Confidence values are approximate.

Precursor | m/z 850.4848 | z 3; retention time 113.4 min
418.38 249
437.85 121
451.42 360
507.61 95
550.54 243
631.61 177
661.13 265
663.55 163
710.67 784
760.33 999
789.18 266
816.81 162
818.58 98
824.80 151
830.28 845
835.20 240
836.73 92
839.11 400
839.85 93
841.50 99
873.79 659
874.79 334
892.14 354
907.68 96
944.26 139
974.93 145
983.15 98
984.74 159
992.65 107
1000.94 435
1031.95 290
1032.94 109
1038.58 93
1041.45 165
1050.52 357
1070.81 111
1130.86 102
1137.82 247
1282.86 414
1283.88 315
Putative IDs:
1) (+304.21)-DHFLMDEQVVGTPLLVK(+304.21) (99%)
Modifications: a TMTpro tag on the N-terminus and a TMTpro tag on K17 | Calculated monoisotopic mass: 2548.4220 Da | Precursor mass error: +4.1 ppm | Matched intensity: 62% | Backbone bonds with an ion: 8 of 16 | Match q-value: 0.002 | Protein match: Semaphorin-4A (SEMA4A, Q9H3S1) | Species: Homo sapiens | Neutral mass: 2548.433 Da | Order not shown by the fragments: D1-Q8, P13-L14
Ion assignments: y1 = 451.42, y2 = 550.54, b8 2+ = 661.13, y3 = 663.55, b9 2+ = 710.67, b10 2+ = 760.33, b12-H2O 2+ = 830.28, b12 2+ = 839.11, y5 = 873.79, y5 M+1 = 874.79, b14 2+ = 944.26, y6 = 974.93, b15 2+ = 1000.94, y7 = 1031.95, y7 M+1 = 1032.94, b16 2+ = 1050.52, y8 = 1130.86

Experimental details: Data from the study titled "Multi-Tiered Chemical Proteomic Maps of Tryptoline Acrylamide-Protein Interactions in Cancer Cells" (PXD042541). Taxonomy: Homo sapiens. The sample: strain: Ramos; material: cells. Digested with trypsin. Fragmentation was done with CID. Fragments were measured at unit resolution, so match them within 0.5 m/z.